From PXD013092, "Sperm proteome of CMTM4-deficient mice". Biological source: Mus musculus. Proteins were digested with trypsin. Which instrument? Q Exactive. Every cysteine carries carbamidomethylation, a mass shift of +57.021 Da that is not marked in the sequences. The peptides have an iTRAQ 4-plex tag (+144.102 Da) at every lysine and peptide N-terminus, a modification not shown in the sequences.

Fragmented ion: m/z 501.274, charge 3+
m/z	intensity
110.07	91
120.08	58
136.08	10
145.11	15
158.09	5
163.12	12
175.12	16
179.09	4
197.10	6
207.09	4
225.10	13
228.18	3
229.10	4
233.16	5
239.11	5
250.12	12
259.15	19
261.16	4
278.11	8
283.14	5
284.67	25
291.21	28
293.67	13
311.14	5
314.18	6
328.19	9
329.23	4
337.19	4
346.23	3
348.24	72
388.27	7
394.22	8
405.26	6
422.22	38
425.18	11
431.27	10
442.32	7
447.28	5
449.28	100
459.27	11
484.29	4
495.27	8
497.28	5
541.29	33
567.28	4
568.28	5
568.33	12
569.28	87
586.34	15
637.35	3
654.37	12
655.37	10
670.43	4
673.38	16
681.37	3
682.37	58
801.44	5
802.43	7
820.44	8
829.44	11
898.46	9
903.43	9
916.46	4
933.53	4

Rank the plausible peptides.
NYFLFSHTGK
Probability correct: 99%

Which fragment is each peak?
291.21,y1
348.24,y2
449.28,y3
586.34,y4
293.67,y4++
673.38,y5
337.19,y5++
820.44,y6
933.53,y7
259.15,b1
422.22,b2
569.28,b3
682.37,b4
829.44,b5
916.46,b6
431.27,y3-H2O
568.33,y4-H2O
284.67,y4-H2O++
655.37,y5-H2O
328.19,y5-H2O++
802.43,y6-H2O
898.46,b6-H2O
394.22,a2
541.29,a3
654.37,a4
801.44,a5
495.27,precursor-H2O+++
197.10,int SH-CO
207.09,int SH-H2O
225.10,int SH
233.16,int FL-CO
239.11,int HT
261.16,int FL
283.14,int YF-CO
311.14,int YF
110.07,immonium H
120.08,immonium F
136.08,immonium Y
145.11,cleaved tag

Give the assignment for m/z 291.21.
That's y1 at m/z 291.21, in other words the last residue (K), charge 1+.

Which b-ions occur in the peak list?
b1, b2, b3, b4, b5 and b6.

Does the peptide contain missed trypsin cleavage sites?
None.

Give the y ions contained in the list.
y1, y2, y3, y4, y5, y6 and y7.